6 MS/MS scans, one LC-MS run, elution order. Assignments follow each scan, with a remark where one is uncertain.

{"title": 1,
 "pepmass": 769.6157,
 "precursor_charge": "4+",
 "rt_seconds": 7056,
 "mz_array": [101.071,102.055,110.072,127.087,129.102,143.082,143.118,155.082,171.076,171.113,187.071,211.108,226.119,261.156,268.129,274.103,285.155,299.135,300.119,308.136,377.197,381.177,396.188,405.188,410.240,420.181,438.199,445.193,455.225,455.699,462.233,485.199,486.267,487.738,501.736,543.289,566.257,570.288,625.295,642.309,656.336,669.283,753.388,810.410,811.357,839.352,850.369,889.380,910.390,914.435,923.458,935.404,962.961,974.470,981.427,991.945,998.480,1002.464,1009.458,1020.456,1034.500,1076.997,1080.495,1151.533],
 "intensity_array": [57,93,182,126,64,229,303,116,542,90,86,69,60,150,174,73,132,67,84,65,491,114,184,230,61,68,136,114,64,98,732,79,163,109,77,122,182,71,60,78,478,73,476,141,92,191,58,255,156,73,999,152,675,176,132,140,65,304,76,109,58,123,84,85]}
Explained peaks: y3+ +GGK 261.16; y5+ +PQ 486.27; y6+ +G 543.29; y7+ +P[Oxidation] 656.34; y8+ +P 753.39; y8++ 377.20; y9+ +G 810.41; y10+ +P[Oxidation] 923.46; y10++ 462.23; y19++ 914.44; y20++ +P 962.96; y20+++ 642.31; y21++ +A 998.48; b2+ +GL 171.11; b11+ 1009.46; b12+ +A 1080.50; b13+ +A 1151.53; b21++ 991.95; b22++ +G 1020.46; b23++ +I 1077.00; y1-H2O+ 129.10; a2+ 143.12; int. GP-CO 127.09; int. AA 143.08; int. GP 155.08; int. P[Oxidation]G 171.08; int. GE 187.07; int. PP[Oxidation] 211.11; int. PQ 226.12; int. P[Oxidation]GP 268.13; int. SGE 274.10; int. P[Oxidation]GQ 299.14; int. P[Oxidation]GE 300.12; int. P[Oxidation]GH 308.14; int. P[Oxidation]GPP[Oxidation] 381.18; int. PP[Oxidation]GQ 396.19; int. PP[Oxidation]GH 405.19; int. P[Oxidation]GPP[Oxidation]G 438.20; int. P[Oxidation]GEQG 485.20; int. P[Oxidation]GPP[Oxidation]GQ 566.26; Q immonium 101.07; E immonium 102.06; H immonium 110.07
Possible sequences:
1. GLP[Oxidation]GPP[Oxidation]GQSGEAAPP[Oxidation]GHP[Oxidation]GEQGIP[Oxidation]GPP[Oxidation]GPQGGK, probability 0.30

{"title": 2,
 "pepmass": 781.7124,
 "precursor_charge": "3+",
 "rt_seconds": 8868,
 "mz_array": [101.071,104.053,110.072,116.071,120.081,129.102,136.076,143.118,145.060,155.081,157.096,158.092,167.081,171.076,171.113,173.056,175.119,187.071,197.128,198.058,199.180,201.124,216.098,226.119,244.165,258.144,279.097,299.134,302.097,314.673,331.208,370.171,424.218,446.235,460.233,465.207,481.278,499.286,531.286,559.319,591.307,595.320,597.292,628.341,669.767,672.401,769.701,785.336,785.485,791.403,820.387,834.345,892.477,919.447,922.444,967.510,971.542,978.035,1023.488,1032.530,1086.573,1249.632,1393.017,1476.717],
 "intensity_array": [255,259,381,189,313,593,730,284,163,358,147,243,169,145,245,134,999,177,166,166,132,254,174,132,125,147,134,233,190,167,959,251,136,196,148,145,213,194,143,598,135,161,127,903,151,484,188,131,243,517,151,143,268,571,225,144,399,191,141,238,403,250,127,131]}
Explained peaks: y1+ +R 175.12; y5+ 531.29; y6+ +P 628.34; y6++ 314.67; y7+ +Y 791.40; y8+ +M 922.44; y9+ +T 1023.49; b5+ 591.31; b7+ +NN[Deamidated] 820.39; b8+ +V 919.45; b8++ 460.23; b9+ +L 1032.53; y1-NH3+ 158.09; b2-H2O+ 226.12; int. LSG 258.14; M immonium 104.05; Y immonium 136.08
Possible sequences:
1. KDLYANN[Deamidated]VLSGGSTMYPGIADR, probability 0.45
2. KDLYAN[Deamidated]NVLSGGSTMYPGIADR, probability 0.40
Same sequence; the site is what is uncertain.

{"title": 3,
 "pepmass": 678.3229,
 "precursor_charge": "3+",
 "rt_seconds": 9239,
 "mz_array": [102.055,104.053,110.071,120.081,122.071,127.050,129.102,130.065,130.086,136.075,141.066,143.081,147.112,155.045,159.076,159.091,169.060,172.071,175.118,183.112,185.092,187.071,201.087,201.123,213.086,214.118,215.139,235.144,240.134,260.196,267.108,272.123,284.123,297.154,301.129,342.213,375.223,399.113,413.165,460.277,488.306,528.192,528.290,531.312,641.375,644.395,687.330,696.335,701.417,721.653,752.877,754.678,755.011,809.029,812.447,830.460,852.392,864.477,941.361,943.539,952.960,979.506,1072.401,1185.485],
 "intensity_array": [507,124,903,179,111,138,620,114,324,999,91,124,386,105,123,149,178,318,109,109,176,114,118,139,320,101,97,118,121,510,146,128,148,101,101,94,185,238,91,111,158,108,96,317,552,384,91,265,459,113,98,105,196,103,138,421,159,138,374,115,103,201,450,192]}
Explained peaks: y1+ +K 147.11; y2+ +L 260.20; y3+ +D 375.22; y4+ +I 488.31; y6+ +GV 644.40; y7+ +G 701.42; y8+ +E 830.46; y9+ +I 943.54; b2+ +EG 187.07; y1-H2O+ 129.10; y1-NH3+ 130.09; y8-H2O+ 812.45; b2-H2O+ 169.06; b4-H2O+ 399.11; b8-H2O+ 941.36; b9-H2O+ 1072.40; b10-H2O+ 1185.49; a1+ 102.06; a2+ 159.08; int. GGV 214.12; int. HE 267.11; int. YH 301.13; M immonium 104.05; H immonium 110.07; Y immonium 136.08
Possible sequences:
1. EGN[Deamidated]DLYHEMIEGGVIDLK, probability 0.95
Modified residues: deamidation on N3 | Share of listed intensity explained: 58% | Cleavages seen: 9 of 17 | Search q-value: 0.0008

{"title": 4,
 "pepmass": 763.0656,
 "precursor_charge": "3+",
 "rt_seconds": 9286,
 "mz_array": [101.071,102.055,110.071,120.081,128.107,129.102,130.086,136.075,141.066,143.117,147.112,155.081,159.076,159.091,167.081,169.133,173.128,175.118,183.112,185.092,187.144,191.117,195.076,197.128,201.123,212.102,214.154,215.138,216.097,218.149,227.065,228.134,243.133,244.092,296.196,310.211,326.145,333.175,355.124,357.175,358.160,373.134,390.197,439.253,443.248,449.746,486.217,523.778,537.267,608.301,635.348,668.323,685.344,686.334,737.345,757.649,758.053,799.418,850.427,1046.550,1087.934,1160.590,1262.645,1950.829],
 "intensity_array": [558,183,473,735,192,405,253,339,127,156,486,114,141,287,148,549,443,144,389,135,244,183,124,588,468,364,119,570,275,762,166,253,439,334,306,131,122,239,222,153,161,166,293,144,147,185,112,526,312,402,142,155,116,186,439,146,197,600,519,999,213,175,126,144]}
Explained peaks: y1+ +K 147.11; y2+ +A 218.15; y3+ +N[Deamidated] 333.18; y4+ +G 390.20; y5+ +F 537.27; y6+ +A 608.30; y7+ +E 737.35; y8+ +L 850.43; y10+ +PV 1046.55; y10++ 523.78; y11+ +N 1160.59; b2+ +VT 201.12; b4+ +LE 443.25; b6+ +DQ 686.33; b7+ +I 799.42; y1-H2O+ 129.10; y1-NH3+ 130.09; b2-H2O+ 183.11; b3-H2O+ 296.20; b6-H2O+ 668.32; a2+ 173.13; int. PV-CO 169.13; int. TL-CO 187.14; int. PV 197.13; int. NP 212.10; int. TL 215.14; int. TN 216.10; int. VQ 228.13; int. LE 243.13; int. DQ 244.09; int. PVL 310.21; int. EDQ-H2O 355.12; int. DQI 357.18; int. LED 358.16; int. EDQ 373.13; int. PVLE 439.25; int. LEDQ 486.22; Q immonium 101.07; E immonium 102.06; F immonium 120.08
Possible sequences:
1. VTLEDQIVQTNPVLEAFGN[Deamidated]AK, probability 0.99
Modified residues: deamidation on N19 | Share of listed intensity explained: 78% | Cleavages seen: 14 of 20 | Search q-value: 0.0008

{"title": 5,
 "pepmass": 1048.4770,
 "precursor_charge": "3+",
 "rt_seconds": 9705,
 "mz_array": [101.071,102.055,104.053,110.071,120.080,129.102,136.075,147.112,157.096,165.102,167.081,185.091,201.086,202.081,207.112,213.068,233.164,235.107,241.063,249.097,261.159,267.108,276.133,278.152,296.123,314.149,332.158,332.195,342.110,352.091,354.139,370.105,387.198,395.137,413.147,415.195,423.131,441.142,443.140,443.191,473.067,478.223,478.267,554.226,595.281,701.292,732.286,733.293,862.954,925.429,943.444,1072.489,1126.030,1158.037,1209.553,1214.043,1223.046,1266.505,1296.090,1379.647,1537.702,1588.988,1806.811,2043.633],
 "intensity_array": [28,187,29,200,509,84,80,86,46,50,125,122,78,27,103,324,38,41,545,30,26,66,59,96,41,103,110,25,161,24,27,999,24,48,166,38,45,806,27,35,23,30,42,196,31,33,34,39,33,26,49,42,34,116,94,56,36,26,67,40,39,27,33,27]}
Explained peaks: y1+ +K 147.11; y2+ +M 278.15; y4+ +SI 478.27; y8+ 943.44; y9+ +E 1072.49; y10+ +H 1209.55; y12+ +GI 1379.65; y21++ 1158.04; b2+ +C[Pyro-carbamidomethyl]P 241.06; b3+ +E 370.11; b4+ +A 441.14; b5+ +L 554.23; b6+ +F 701.29; y1-H2O+ 129.10; y21-CH4SO++ 1126.03; b3-H2O+ 352.09; b4-H2O+ 423.13; a2+ 213.07; a3+ 342.11; a4+ 413.15; int. PS-CO 157.10; int. PS-H2O 167.08; int. PS 185.09; int. EA 201.09; int. NS 202.08; int. SF-CO 207.11; int. LF-CO 233.16; int. SF 235.11; int. HE-H2O 249.10; int. LF 261.16; int. HE 267.11; int. FQ 276.13; int. PSF-H2O 314.15; int. PSF 332.16; int. ALF 332.20; int. HES 354.14; Q immonium 101.07; E immonium 102.06; M immonium 104.05; H immonium 110.07; F immonium 120.08; Y immonium 136.08
Possible sequences:
1. C[Pyro-carbamidomethyl]PEALFQPSFLGM[Oxidation]ESAGIHESTYNSIMK, probability 0.50
2. C[Pyro-carbamidomethyl]PEALFQP[Oxidation]SFLGMESAGIHESTYNSIMK, probability 0.20
Same sequence; the site is what is uncertain.

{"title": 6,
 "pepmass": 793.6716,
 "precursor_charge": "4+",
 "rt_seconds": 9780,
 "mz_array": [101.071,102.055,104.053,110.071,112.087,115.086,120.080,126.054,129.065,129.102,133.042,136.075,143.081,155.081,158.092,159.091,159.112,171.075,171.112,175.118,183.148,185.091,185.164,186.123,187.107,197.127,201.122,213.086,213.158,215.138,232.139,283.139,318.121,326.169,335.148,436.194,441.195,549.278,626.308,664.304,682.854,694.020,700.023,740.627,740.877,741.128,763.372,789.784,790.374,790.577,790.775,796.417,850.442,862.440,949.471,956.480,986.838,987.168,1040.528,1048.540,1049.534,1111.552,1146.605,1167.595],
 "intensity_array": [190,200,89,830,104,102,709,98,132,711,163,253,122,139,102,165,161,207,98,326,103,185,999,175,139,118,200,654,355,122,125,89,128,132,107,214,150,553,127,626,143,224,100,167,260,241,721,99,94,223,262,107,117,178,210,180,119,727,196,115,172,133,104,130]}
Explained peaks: y1+ +R 175.12; y2+ +C[Carbamidomethyl] 335.15; y3+ +T 436.19; y4+ +L 549.28; y5+ +D 664.30; y6+ +V 763.37; y7+ +V 862.44; y8+ +S 949.47; y9+ +V 1048.54; y21++ 1167.60; y27+++ 987.17; y27++++ 740.63; b2+ +VI 213.16; y1-NH3+ 158.09; y2-NH3+ 318.12; b22-H2O++ 1146.61; a2+ 185.16; int. VS-CO 159.11; int. PD-CO 185.09; int. GK 186.12; int. VS 187.11; int. VP 197.13; int. PD 213.09; int. LT 215.14; int. IPD 326.17; int. PDLN[Deamidated] 441.20; int. PDLN[Deamidated]GK 626.31; M immonium 104.05; R-NH3 immonium 112.09; F immonium 120.08; C(cam) immonium 133.04; y27++++ iso1 740.88; y27++++ iso2 741.13
Possible sequences:
1. VIPDLN[Deamidated]GKLTGMAFRVPTPDVSVVDLTC[Carbamidomethyl]R, probability 0.50
2. VIPDLNGKLTGMAFRVPTPDVSVVDLTC[Carbamidomethyl]R as its M+1 isotope, probability 0.35
The extra dalton could be deamidation or an isotope peak.

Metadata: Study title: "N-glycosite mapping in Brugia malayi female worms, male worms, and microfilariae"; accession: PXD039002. The sample under study is from Brugia malayi. Enzyme: trypsin. Tandem mass spectra were obtained on Q Exactive.